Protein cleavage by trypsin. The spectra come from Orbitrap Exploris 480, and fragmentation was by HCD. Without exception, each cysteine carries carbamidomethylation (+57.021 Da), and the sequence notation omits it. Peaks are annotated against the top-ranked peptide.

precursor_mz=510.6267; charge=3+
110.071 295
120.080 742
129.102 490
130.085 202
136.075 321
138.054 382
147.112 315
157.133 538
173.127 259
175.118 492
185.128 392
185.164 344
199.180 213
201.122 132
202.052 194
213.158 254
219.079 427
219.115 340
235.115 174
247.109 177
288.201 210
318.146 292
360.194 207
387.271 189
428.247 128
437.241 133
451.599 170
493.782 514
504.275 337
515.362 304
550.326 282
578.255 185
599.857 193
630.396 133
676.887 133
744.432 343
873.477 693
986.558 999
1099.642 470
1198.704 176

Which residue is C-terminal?
R = arginine.

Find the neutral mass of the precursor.
1528.858 Da [(m/z − 1.00728) × 3].

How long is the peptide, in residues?
A total of 13 residues.

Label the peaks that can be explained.
y8+ (986.558) | y7+ (873.477) | a2+ (157.133) | y8++ (493.782) | y1+ (175.118) | y9+ (1099.642) | int(AM(ox)) (219.079) | b2+ (185.128) | int(VI-CO) (185.164) | y6+ (744.432) | int(M(ox)V-CO) (219.115) | y4+ (515.362) | int(AM(ox)V) (318.146) | y9++ (550.326) | int(VI) (213.158) | int(M(ox)VI) (360.194) | y10++ (599.857) | y3+ (387.271) | int(M(ox)V) (247.109) | y10+ (1198.704) | y5+ (630.396) | y7++ (437.241)

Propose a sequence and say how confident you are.
IAM(ox)VILENDKLVR
ID confidence: very high
Could also be: n/a

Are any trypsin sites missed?
missed=1; after K10.

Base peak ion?
m/z 986.558 represents y8+, namely the last 8 residues (LENDKLVR), charge 1+.